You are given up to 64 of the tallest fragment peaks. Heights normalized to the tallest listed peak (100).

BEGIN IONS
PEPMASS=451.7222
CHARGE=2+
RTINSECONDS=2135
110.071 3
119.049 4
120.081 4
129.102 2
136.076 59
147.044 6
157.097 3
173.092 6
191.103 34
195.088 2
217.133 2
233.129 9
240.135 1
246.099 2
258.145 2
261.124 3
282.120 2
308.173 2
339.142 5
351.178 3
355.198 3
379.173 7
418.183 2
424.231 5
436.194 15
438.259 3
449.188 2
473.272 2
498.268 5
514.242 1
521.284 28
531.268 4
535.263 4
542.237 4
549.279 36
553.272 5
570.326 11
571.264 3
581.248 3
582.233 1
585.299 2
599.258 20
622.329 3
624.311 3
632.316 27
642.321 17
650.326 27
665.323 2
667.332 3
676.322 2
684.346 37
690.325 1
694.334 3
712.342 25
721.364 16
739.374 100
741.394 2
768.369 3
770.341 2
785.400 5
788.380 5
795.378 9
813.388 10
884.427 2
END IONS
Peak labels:
191.103,y2 +TA
498.268,y5 +HGI
585.299,y6 +S
642.321,y7 +G
739.374,y8 +P
261.124,b2 +YP
542.237,b5 +GSH
599.258,b6 +G
712.342,b7 +I
813.388,b8 +T
173.092,y2-18
624.311,y7-18
721.364,y8-18
581.248,b6-18
694.334,b7-18
795.378,b8-18
233.129,a2
514.242,a5
571.264,a6
684.346,a7
785.400,a8
195.088,int. HG
282.120,int. GSH
308.173,int. HGI
339.142,int. GSHG
379.173,int. PGSH
436.194,int. PGSHG
549.279,int. PGSHGI
110.071,immonium H
136.076,immonium Y
Putative peptide: YPGSHGITA (confident, 99%)
Modified residues: none
Formula: C40H59N11O13
Monoisotopic mass: 901.4294 Da
Mass error: +0.5 ppm
Matched intensity: 71%
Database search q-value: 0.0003
From protein: Focal adhesion kinase 1 (PTK2, Q05397)
Protein's organism: Homo sapiens
Measured neutral mass: 901.430 Da

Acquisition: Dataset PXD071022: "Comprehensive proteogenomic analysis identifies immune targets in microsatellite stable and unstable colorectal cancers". The sample comes from Homo sapiens. Keep in mind that nobody digested this sample with a protease before measuring it. The mass spectrometer was Orbitrap Ascend.